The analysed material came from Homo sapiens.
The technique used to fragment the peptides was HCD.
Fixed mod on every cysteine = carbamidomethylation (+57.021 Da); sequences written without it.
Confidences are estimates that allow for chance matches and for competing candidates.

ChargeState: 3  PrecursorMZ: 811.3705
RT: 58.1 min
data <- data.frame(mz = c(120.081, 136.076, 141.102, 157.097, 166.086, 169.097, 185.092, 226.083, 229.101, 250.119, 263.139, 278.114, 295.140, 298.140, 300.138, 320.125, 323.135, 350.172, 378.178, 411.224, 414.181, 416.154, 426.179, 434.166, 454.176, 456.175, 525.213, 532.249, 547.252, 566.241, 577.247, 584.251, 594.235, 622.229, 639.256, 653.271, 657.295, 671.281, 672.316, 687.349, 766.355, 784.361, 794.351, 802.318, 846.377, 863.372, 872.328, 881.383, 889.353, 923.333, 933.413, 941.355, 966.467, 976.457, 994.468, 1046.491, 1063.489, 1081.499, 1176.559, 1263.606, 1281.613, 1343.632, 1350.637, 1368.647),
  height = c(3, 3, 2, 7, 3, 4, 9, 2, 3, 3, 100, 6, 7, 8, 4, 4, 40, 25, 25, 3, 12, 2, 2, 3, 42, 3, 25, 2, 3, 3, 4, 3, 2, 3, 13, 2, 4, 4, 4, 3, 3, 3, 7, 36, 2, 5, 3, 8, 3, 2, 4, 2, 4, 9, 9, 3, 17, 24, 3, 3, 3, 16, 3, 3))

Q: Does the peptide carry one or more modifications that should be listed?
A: Yes, the peptide bears cyclisation to pyroglutamate on the N-terminus.

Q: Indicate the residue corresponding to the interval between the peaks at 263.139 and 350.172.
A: The residue matching the gap of 87.033 is serine (S), residue mass 87.032.

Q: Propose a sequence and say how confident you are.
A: [Gln->pyro-Glu]-QNPMANYSSIPAEIMDHSISPF (confidence 99%)

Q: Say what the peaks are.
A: 120.081 imm F, 136.076 imm Y, 141.102 int PA-CO, 157.097 int SP-CO, 166.086 y1, 169.097 int PA, 185.092 int SP, 226.083 b2, 229.101 int PM, 250.119 int NY-CO, 263.139 y2, 278.114 int NY, 295.140 a3, 298.140 int PAE, 300.138 int PMA, 323.135 b3, 350.172 y3, 411.224 int IPAE, 414.181 int NPMA, 426.179 a4, 454.176 b4, 525.213 b5, 577.247 int PMANY, 622.229 b6-NH3, 639.256 b6, 657.295 int PAEIMD, 672.316 y12 2+, 687.349 y6, 784.361 y7-H2O, 802.318 b7, 872.328 b8-NH3, 889.353 b8, 933.413 y8, 1046.491 y9, 1343.632 y12

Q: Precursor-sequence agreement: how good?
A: By calculation the m/z is 811.3681, which means an error of +3.0 ppm.

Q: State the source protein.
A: Sulfotransferase 1C4 (SULT1C4, O75897), residues 241 to 262.

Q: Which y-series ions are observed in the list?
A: y1, y2, y3, y6, y8, y9 and y12.